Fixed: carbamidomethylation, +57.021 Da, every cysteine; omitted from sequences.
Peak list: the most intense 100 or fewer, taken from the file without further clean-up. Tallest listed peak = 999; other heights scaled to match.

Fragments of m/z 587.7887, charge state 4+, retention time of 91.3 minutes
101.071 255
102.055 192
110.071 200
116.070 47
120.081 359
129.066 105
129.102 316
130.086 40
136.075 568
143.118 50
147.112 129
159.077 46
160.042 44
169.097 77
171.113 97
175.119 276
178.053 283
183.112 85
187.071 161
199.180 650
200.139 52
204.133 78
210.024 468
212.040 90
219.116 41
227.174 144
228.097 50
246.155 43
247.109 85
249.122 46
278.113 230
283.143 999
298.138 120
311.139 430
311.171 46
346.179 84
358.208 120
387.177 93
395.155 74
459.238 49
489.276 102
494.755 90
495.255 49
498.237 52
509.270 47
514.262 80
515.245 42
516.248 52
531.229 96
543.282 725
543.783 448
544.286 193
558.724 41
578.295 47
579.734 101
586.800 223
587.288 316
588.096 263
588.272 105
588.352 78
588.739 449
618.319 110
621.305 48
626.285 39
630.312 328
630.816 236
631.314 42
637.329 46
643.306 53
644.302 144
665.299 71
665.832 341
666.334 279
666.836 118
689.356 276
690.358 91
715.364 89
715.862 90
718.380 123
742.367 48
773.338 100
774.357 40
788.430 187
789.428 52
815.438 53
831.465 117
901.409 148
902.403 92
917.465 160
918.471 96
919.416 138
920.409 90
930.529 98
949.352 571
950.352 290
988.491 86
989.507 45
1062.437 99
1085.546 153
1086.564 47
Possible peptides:
  EFKEAGEQVASSPAEVAEKADR 0.99
Chemical formula: C99H158N28O38; Precursor mass error: -1.5 ppm; Cleavages seen: 11 of 21; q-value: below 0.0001; Protein match: 3-hydroxyisobutyrate dehydrogenase, mitochondrial (Hibadh, Q99L13); Order not shown by the fragments: E1-Q8, K19-D21
Fragment ions:
101.071,imm. Q
102.055,a1+
120.081,imm. F
175.119,y1+
249.122,a2+
298.138,internal-PAE
387.177,b7-H2O++
459.238,y8++
489.276,y4+
494.755,y9++
495.255,y9++ isotope
516.248,b4-H2O+
543.282,y10++
543.783,y10++ isotope
544.286,y10++ 2nd isotope
618.319,y5+
621.305,y12-H2O++
630.312,y12++
630.816,y12++ isotope
631.314,y12++ 2nd isotope
644.302,b6-H2O+
665.832,y13++
666.334,y13++ isotope
666.836,y13++ 2nd isotope
689.356,y6+
690.358,y6+ isotope
715.364,y14++
715.862,y14++ isotope
773.338,b7-H2O+
788.430,y7+
789.428,y7+ isotope
901.409,b8-H2O+
917.465,y8+
918.471,y8+ isotope
919.416,b8+
1085.546,y10+

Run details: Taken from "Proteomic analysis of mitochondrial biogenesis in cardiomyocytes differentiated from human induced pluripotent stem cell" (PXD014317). Organisms in this study: Homo sapiens and Mus musculus. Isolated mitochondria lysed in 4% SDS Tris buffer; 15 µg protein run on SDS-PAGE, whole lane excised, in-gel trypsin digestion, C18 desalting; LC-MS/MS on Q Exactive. The sample: material: heart; time: adult (90 days); extract: mitochondria-enriched protein extract. Enzymatic digestion was performed using trypsin. Recorded on Q Exactive.